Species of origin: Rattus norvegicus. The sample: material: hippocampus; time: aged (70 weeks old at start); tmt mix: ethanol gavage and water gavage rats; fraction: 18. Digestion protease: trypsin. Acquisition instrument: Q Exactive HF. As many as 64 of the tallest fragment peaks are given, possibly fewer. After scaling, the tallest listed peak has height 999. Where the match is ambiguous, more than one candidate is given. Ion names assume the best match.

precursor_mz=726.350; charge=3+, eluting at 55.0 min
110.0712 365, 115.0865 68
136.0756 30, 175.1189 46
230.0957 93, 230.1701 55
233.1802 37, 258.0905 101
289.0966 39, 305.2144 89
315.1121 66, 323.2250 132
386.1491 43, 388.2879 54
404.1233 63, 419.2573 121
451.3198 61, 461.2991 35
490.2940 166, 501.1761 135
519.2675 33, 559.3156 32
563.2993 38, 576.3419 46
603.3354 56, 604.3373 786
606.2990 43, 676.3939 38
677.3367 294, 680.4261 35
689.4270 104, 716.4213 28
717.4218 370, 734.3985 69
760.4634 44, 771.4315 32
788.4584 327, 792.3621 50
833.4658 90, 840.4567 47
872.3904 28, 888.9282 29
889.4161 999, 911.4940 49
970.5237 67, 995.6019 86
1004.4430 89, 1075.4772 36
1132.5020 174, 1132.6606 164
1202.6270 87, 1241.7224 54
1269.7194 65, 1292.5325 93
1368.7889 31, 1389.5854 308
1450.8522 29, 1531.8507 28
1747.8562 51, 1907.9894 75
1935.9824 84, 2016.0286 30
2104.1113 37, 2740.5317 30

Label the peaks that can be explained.
175.1189	y1 +R
519.2675	y4 +WGT
606.2990	y5 +S
677.3367	y6 +A
792.3621	y7 +D
889.4161	y8 +P
1004.4430	y9 +D
1075.4772	y10 +A
1132.5020	y11 +G
1292.5325	y12 +C[+57.0215]
1389.5854	y13 +P
419.2573	b1 +[+304.2071]-N
490.2940	b2 +A
604.3373	b3 +N
717.4218	b4 +L
788.4584	b5 +A
872.3904	y8-17
771.4315	b5-17
576.3419	a3
689.4270	a4
760.4634	a5
230.0957	int PC[+57.0215]-28
258.0905	int PC[+57.0215]
289.0966	int C[+57.0215]GA
315.1121	int PC[+57.0215]G
386.1491	int APC[+57.0215]G
404.1233	int C[+57.0215]GAD
501.1761	int PC[+57.0215]GAD
305.2144	tag ion

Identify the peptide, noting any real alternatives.
  [+304.2071]-NANLAPC[+57.0215]GADPDASWGTR, confident